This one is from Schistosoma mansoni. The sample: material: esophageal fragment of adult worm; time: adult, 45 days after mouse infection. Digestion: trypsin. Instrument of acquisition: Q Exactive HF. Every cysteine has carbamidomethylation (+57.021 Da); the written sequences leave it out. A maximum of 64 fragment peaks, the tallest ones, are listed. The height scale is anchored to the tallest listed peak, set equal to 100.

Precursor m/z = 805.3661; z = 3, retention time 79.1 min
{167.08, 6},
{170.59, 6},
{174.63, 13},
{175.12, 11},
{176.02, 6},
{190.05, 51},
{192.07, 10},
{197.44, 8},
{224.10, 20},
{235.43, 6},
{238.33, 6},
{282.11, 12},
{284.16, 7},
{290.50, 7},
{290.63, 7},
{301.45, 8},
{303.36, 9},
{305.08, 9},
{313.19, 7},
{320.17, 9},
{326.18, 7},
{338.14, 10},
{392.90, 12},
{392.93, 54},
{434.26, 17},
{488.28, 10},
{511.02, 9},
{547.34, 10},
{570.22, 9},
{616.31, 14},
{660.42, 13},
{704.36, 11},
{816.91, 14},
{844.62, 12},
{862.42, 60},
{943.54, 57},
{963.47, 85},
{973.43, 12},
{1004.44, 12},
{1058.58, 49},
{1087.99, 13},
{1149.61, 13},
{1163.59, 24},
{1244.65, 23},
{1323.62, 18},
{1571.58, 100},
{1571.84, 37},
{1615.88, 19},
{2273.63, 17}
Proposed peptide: [Acetyl]-M[Oxidation]DPSVIENFCSITGTSEIEAR
Posterior probability: 0.90
Molecular formula: C100H160N26O39S2
Mass error: -0.5 ppm
Bonds covered: 9 of 20
Source protein: NSFL1 cofactor p47 (G4VAK6)
Protein positions: 1-21
Organism: Schistosoma mansoni
Residues the ladder does not order: P3-F9, S11-I12, G14-T15, S16-E17, I18-A20
Identified fragments: 175.12 y1 | 190.05 b1 | 284.16 internal PSV | 305.08 b2 | 488.28 y4 | 570.22 b5-H2O | 704.36 y6 | 862.42 y8 | 963.47 y9 | 1163.59 y11 | 1323.62 y12
Further peaks fit a co-eluting peptide: GPAGAYVVNPGSVWNGPELLSSLK, charge 3, m/z 804.75; its peaks: 434.26 y4 | 547.34 y5 | 616.31 b7 | 660.42 y6 | 943.54 y9